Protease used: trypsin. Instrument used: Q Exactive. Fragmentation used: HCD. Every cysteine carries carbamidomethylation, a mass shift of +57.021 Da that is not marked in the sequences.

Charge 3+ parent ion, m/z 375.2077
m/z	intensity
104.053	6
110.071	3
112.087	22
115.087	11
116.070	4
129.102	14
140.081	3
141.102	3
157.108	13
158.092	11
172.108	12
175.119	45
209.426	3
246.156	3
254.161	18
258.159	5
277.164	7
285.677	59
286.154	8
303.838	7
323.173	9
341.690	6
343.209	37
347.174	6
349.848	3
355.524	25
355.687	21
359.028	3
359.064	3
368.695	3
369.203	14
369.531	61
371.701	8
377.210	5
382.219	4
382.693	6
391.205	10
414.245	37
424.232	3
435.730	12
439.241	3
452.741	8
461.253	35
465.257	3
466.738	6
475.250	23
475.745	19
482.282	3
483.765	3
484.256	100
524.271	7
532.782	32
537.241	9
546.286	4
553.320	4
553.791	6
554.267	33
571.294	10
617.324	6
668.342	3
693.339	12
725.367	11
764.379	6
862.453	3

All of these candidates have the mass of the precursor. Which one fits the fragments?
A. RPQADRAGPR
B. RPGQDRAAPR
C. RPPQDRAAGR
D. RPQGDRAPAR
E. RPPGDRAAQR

Option D. Matches among the b and y ions: 7 for A, 13 for B, 6 for C, 16 for D and 5 for E.

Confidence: near certain, 99%
Ions assigned:
* 112.09 = imm R-NH3
* 157.11 = y1-H2O
* 158.09 = y1-NH3
* 172.11 = y3++
* 175.12 = y1
* 246.16 = y2
* 254.16 = b2
* 277.16 = y5-NH3++
* 285.68 = y5++
* 323.17 = y9+++
* 343.21 = y3
* 347.17 = b6-NH3++
* 355.69 = b6++
* 369.20 = parent-H2O+++
* 369.53 = parent-NH3+++
* 371.70 = y7++
* 382.22 = b3
* 382.69 = b7-NH3++
* 391.21 = b7++
* 414.25 = y4
* 435.73 = y8++
* 439.24 = b4
* 466.74 = b9-NH3++
* 475.25 = b9++
* 475.75 = y9-NH3++
* 484.26 = y9++
* 537.24 = b5-NH3
* 553.32 = y5-NH3
* 554.27 = b5
* 668.34 = y6-NH3
* 693.34 = b6-NH3
* 725.37 = y7-NH3
* 764.38 = b7-NH3